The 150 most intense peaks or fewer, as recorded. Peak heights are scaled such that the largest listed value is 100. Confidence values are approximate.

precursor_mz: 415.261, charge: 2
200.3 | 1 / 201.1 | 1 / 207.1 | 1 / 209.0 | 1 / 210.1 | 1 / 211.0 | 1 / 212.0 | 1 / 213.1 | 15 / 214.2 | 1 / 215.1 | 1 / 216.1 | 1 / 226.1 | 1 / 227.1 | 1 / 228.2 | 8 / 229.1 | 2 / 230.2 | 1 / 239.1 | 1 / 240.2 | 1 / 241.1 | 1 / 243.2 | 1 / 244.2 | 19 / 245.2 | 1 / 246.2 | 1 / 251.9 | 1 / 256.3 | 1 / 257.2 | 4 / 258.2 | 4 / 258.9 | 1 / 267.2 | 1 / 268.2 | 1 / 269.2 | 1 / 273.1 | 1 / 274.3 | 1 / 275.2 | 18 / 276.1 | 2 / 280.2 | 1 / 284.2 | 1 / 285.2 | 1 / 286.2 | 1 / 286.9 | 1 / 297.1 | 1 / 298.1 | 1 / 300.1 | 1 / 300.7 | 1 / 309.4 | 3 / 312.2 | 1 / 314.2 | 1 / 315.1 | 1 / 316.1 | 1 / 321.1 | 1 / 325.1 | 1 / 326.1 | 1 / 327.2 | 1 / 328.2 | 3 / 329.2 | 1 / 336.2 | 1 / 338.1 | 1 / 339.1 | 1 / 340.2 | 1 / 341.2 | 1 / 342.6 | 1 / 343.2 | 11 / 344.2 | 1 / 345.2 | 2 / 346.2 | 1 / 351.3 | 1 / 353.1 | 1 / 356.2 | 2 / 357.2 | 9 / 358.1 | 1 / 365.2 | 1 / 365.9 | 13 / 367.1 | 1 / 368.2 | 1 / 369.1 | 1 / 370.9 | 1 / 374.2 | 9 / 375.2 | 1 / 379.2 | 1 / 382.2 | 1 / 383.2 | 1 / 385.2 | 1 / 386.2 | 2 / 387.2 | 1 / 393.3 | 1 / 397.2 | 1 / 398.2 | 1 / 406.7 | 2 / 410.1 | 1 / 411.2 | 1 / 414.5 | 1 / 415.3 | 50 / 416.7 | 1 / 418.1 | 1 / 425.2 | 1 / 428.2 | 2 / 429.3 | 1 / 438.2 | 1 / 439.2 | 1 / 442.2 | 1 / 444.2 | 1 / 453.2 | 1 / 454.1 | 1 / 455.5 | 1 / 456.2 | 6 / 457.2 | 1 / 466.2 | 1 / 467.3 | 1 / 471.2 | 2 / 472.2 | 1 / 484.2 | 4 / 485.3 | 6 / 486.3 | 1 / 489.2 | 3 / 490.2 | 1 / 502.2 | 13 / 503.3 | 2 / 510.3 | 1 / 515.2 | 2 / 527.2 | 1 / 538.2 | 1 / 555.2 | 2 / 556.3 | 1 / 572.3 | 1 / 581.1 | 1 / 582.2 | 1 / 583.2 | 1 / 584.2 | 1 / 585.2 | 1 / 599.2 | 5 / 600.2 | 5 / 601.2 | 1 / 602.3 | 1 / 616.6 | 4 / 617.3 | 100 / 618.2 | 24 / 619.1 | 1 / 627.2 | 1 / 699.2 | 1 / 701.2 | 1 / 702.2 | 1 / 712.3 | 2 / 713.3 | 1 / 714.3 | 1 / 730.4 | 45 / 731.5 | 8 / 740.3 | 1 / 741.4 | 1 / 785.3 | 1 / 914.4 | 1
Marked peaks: 213.1 (b2), 257.2 (y2-H2O), 258.2 (y2-NH3), 275.2 (y2), 309.4 (y5++), 328.2 (b3), 357.2 (y3-NH3), 358.1 (y3-NH3 isotope), 365.9 (y6++), 374.2 (y3), 375.2 (y3 isotope), 456.2 (b4), 457.2 (b4 isotope), 484.2 (y4-H2O), 485.3 (y4-NH3), 486.3 (y4-NH3 isotope), 502.2 (y4), 503.3 (y4 isotope), 599.2 (y5-H2O), 600.2 (y5-NH3), 601.2 (y5-NH3 isotope), 617.3 (y5), 618.2 (y5 isotope), 730.4 (y6), 731.5 (y6 isotope)
Ranking:
#1 VIDQVKK (confidence 0.99)
Chemical formula: C37H68N10O11
Monoisotopic mass: 828.5069 Da
Share of listed intensity explained: 63%
Bond coverage: 5 of 6
Measured neutral mass: 828.507 Da

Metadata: The sample was taken from Bacillus subtilis subsp. subtilis NCIB 3610 = ATCC 6051 = DSM 10. Conditions of this sample: strain: NCIB 3610; material: pellicle biofilm cells; time: 28 h. Proteins were subjected to digestion with trypsin. Tandem mass spectra were obtained by HCD. The fragment scans are low resolution (about ±0.5 m/z).